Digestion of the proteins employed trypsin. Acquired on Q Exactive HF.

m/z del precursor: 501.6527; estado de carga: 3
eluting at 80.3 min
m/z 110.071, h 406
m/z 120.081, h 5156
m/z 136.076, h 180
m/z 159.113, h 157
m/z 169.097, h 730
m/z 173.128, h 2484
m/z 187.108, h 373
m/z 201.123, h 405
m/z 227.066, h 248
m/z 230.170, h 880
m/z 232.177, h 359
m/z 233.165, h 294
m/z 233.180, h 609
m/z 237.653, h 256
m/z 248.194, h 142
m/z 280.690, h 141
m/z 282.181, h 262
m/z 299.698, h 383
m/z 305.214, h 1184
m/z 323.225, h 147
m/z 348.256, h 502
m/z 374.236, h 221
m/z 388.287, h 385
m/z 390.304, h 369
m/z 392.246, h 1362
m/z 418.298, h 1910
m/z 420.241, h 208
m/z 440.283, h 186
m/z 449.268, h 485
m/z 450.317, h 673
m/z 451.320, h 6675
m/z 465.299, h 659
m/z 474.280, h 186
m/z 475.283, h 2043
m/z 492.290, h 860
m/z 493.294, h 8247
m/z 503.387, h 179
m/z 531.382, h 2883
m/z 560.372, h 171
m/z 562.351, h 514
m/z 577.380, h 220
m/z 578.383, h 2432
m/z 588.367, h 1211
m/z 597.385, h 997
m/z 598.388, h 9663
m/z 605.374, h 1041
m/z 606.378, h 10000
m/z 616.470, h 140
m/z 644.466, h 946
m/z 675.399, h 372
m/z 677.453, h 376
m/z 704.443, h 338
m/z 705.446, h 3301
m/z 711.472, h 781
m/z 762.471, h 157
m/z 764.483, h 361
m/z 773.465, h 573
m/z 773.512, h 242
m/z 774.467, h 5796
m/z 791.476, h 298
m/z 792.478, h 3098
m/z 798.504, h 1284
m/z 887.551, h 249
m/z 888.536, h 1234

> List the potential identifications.
[TMTpro]-STIVSIFK[TMTpro] 99%

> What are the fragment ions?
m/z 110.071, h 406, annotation unassigned
m/z 120.081, h 5156, annotation imm(F)
m/z 136.076, h 180, annotation unassigned
m/z 159.113, h 157, annotation int VS-CO
m/z 169.097, h 730, annotation int VS-H2O
m/z 173.128, h 2484, annotation int SI-CO
m/z 187.108, h 373, annotation int VS
m/z 201.123, h 405, annotation int SI
m/z 227.066, h 248, annotation unassigned
m/z 230.170, h 880, annotation unassigned
m/z 232.177, h 359, annotation unassigned
m/z 233.165, h 294, annotation unassigned
m/z 233.180, h 609, annotation unassigned
m/z 237.653, h 256, annotation unassigned
m/z 248.194, h 142, annotation unassigned
m/z 280.690, h 141, annotation unassigned
m/z 282.181, h 262, annotation unassigned
m/z 299.698, h 383, annotation y2(2+)
m/z 305.214, h 1184, annotation tag ion
m/z 323.225, h 147, annotation unassigned
m/z 348.256, h 502, annotation unassigned
m/z 374.236, h 221, annotation unassigned
m/z 388.287, h 385, annotation unassigned
m/z 390.304, h 369, annotation unassigned
m/z 392.246, h 1362, annotation b1
m/z 418.298, h 1910, annotation unassigned
m/z 420.241, h 208, annotation unassigned
m/z 440.283, h 186, annotation y5-H2O(2+)
m/z 449.268, h 485, annotation unassigned
m/z 450.317, h 673, annotation unassigned
m/z 451.320, h 6675, annotation y1
m/z 465.299, h 659, annotation a2
m/z 474.280, h 186, annotation unassigned
m/z 475.283, h 2043, annotation b2-H2O
m/z 492.290, h 860, annotation unassigned
m/z 493.294, h 8247, annotation b2
m/z 503.387, h 179, annotation unassigned
m/z 531.382, h 2883, annotation unassigned
m/z 560.372, h 171, annotation unassigned
m/z 562.351, h 514, annotation unassigned
m/z 577.380, h 220, annotation unassigned
m/z 578.383, h 2432, annotation a3
m/z 588.367, h 1211, annotation b3-H2O
m/z 597.385, h 997, annotation unassigned
m/z 598.388, h 9663, annotation y2
m/z 605.374, h 1041, annotation unassigned
m/z 606.378, h 10000, annotation b3
m/z 616.470, h 140, annotation unassigned
m/z 644.466, h 946, annotation unassigned
m/z 675.399, h 372, annotation unassigned
m/z 677.453, h 376, annotation a4
m/z 704.443, h 338, annotation unassigned
m/z 705.446, h 3301, annotation b4
m/z 711.472, h 781, annotation y3
m/z 762.471, h 157, annotation unassigned
m/z 764.483, h 361, annotation a5
m/z 773.465, h 573, annotation unassigned
m/z 773.512, h 242, annotation unassigned
m/z 774.467, h 5796, annotation b5-H2O
m/z 791.476, h 298, annotation unassigned
m/z 792.478, h 3098, annotation b5
m/z 798.504, h 1284, annotation y4
m/z 887.551, h 249, annotation b6-H2O
m/z 888.536, h 1234, annotation unassigned

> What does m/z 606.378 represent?
The m/z 606.378 peak is b3, meaning the first 3 residues (STI), charge 1+.

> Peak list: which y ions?
y1, y2, y3 and y4.

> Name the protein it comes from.
Protein disulfide-isomerase TMX3 (Tmx3, M0R402), residues 382 to 389.